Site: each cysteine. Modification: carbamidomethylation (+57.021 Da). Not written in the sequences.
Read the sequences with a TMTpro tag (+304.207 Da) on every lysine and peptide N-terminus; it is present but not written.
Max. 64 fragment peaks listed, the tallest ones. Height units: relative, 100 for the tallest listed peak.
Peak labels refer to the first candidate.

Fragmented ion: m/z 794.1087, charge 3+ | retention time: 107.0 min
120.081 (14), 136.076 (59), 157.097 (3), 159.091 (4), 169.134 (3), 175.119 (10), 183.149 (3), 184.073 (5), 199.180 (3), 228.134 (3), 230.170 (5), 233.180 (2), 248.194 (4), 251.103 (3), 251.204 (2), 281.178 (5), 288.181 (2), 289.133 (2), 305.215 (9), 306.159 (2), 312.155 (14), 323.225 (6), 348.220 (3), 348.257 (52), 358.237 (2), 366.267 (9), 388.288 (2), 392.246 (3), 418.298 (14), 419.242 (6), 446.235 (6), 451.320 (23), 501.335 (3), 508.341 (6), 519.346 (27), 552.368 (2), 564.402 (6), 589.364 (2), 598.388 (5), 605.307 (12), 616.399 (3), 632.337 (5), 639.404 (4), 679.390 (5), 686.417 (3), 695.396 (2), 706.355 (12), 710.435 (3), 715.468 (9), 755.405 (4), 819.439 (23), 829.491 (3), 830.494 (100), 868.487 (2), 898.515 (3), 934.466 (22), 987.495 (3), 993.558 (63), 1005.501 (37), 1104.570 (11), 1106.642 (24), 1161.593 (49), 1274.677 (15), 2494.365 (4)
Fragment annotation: 175.119 = y1 +R, 306.159 = y2 +M, 419.242 = y3 +L, 605.307 = y5 +GE, 706.355 = y6 +T, 819.439 = y7 +L, 934.466 = y8 +D, 1005.501 = y9 +A, 1104.570 = y10 +V, 1161.593 = y11 +G, 1274.677 = y12 +L, 418.298 = b1 +I, 519.346 = b2 +T, 616.399 = b3 +P, 715.468 = b4 +V, 830.494 = b5 +D, 993.558 = b6 +Y, 1106.642 = b7 +L, 289.133 = y2-NH3, 987.495 = y9-H2O, 501.335 = b2-H2O, 598.388 = b3-H2O, 157.097 = int. GV, 228.134 = int. GVA, 312.155 = int. PVD, 136.076 = Imm-Y, 305.215 = cleaved tag
Top candidate: ITPVDYLLGVADLTGELMR
Confidence in the match: 0.99
Modifications: only the fixed ones | Chemical formula: C101[13C]7H179N23[15N]2O32S | Cleavages seen: 17 of 18 | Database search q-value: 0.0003 | Species: Rattus norvegicus | Neutral mass: 2379.304 Da | Stretches of unproven order: G15-E16

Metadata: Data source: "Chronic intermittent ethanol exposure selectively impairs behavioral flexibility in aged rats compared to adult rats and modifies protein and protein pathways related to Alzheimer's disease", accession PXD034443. Material from Rattus norvegicus was analysed. The protease used was trypsin. For these measurements the instrument was Q Exactive HF.